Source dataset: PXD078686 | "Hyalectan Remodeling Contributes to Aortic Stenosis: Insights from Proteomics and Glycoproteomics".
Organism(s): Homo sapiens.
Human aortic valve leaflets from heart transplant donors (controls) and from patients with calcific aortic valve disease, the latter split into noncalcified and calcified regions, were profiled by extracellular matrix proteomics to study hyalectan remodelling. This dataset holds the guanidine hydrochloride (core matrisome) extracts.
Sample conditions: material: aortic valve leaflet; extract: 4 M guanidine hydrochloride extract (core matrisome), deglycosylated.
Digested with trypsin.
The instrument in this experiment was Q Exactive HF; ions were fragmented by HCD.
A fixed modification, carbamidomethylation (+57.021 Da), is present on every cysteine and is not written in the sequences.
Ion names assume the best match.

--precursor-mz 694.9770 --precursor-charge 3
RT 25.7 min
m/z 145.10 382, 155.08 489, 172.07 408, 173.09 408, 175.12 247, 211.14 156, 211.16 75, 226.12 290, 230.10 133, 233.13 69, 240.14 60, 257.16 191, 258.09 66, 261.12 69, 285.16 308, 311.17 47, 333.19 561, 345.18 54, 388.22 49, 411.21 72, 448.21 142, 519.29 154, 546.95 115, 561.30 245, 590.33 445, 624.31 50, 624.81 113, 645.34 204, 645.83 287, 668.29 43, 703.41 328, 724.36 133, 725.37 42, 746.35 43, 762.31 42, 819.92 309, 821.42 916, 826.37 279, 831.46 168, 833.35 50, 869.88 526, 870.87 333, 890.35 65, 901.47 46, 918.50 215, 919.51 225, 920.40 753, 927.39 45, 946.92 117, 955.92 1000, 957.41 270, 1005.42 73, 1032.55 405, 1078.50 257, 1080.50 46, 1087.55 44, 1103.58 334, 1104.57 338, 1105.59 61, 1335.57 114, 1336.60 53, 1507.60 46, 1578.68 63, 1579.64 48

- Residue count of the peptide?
  18 residues.

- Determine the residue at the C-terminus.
  R = arginine.

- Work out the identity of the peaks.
  175.12 y1+
333.19 y3+
448.21 y4+
561.30 y5+
724.36 y6+
821.42 y7+
411.21 y7++
1078.50 y9+
1335.57 y11+
668.29 y11++
826.37 y13++
869.88 y14++
920.40 y15++
955.92 y16++
173.09 b2+
345.18 b4+
1005.42 b9+
946.92 y16-H2O++
155.08 b2-H2O+
226.12 b3-H2O+
145.10 a2+
230.10 int PC-CO
233.13 int PY-CO
258.09 int PC
261.12 int PY

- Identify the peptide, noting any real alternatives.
    ATATSCRPCPCPYIDASR, 99%

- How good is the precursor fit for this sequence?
  m/z (calc) = 694.9766; error = +0.5 ppm.

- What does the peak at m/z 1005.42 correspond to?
  At m/z 1005.42: b9+, corresponding to the first 9 residues (ATATSCRPC), charge 1+.

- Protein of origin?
  Basement membrane-specific heparan sulfate proteoglycan core protein (HSPG2, P98160), residues 806 to 823.